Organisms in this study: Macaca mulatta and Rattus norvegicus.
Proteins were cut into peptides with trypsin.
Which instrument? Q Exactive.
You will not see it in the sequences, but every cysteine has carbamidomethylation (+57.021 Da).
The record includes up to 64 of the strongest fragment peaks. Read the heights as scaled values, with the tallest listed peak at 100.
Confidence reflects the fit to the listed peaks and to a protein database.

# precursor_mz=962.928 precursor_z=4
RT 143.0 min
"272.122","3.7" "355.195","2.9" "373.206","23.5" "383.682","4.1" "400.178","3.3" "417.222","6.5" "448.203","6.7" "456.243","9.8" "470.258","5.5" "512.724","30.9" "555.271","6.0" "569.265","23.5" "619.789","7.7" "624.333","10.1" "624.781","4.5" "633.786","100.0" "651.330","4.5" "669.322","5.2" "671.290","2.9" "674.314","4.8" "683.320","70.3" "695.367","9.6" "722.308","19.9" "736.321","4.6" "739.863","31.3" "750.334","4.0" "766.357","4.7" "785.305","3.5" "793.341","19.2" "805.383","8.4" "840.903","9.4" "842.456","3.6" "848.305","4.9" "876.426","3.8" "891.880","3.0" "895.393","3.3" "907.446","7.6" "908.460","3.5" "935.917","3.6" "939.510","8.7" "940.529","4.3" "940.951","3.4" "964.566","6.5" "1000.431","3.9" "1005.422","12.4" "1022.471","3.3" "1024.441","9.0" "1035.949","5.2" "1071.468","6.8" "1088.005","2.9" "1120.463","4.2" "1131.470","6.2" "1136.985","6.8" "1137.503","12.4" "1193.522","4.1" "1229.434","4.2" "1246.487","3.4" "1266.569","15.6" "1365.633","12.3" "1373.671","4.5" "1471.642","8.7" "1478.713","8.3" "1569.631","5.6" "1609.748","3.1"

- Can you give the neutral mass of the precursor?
  Evaluating 4 × (m/z − 1.00728) gives 3847.683 Da.

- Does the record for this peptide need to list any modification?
  Reportable modification: yes; phosphorylation on S25 and phosphorylation on T31.

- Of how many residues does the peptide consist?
  The peptide is 34 residues long.

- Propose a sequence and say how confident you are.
    RPYPHDEELEVLMAAEAQAEPKDGS[Phospho]PDAPAT[Phospho]PEK [0.99]

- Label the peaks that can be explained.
  272.122: internal AAE, 355.195: y3-H2O, 373.206: y3, 383.682: b6^2, 400.178: internal AEAQ, 417.222: b3, 448.203: b7^2, 456.243: y4-H3PO4, 512.724: b8^2, 569.265: b9^2, 624.333: y6-H3PO4, 624.781: b10-H2O^2, 633.786: b10^2, 651.330: b5, 674.314: b11-H2O^2, 683.320: b11^2, 695.367: y7-H3PO4, 722.308: y6, 736.321: y14-H3PO4^2, 739.863: b12^2, 766.357: b6, 785.305: y14^2, 793.341: y7, 805.383: b13^2, 840.903: b14^2, 876.426: b15^2, 895.393: b7, 907.446: y9-H3PO4, 935.917: y18-H3PO4^2, 1000.431: y19-H3PO4^2, 1005.422: y9, 1024.441: b8, 1035.949: y20-H3PO4^2, 1071.468: y21-H3PO4^2, 1120.463: y21^2, 1131.470: y11-H3PO4, 1136.985: y22-H3PO4^2, 1193.522: y23-H3PO4^2, 1229.434: y11, 1246.487: y12-H3PO4, 1266.569: b10, 1365.633: b11, 1471.642: y14-H3PO4, 1478.713: b12, 1609.748: b13